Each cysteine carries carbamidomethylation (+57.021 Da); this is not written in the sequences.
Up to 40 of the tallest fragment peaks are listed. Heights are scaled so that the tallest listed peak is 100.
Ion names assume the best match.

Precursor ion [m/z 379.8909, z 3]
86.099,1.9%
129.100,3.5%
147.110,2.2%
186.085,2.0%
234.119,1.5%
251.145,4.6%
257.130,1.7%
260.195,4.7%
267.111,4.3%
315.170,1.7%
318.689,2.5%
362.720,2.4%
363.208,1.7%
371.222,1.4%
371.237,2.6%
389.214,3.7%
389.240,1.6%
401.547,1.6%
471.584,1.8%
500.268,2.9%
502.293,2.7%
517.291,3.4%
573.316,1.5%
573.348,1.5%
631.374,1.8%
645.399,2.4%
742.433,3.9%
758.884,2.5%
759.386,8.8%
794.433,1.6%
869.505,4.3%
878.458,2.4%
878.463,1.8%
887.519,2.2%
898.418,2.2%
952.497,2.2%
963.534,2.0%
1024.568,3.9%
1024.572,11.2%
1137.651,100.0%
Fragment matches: 147.110: y1; 260.195: y2; 389.240: y3; 517.291: y4; 645.399: y5; 887.519: y7; 1024.572: y8; 251.145: b2; 878.463: b7; 129.100: y1-H2O; 371.222: y3-H2O; 500.268: y4-NH3; 869.505: y7-H2O; 1137.651: prec; 86.099: L/I immonium
Proposed sequence: LHEIKQELK, probability 99%
Chemical formula: C51H88N14O15 | Calculated mass: 1136.6554 Da | Error: -3.9 ppm | Share of listed intensity explained: 70% | Bonds covered: 7 of 8 | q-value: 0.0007

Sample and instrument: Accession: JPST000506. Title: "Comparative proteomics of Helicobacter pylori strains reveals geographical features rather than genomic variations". Conditions of this sample: organism: Helicobacter pylori. Proteolysis was carried out with trypsin.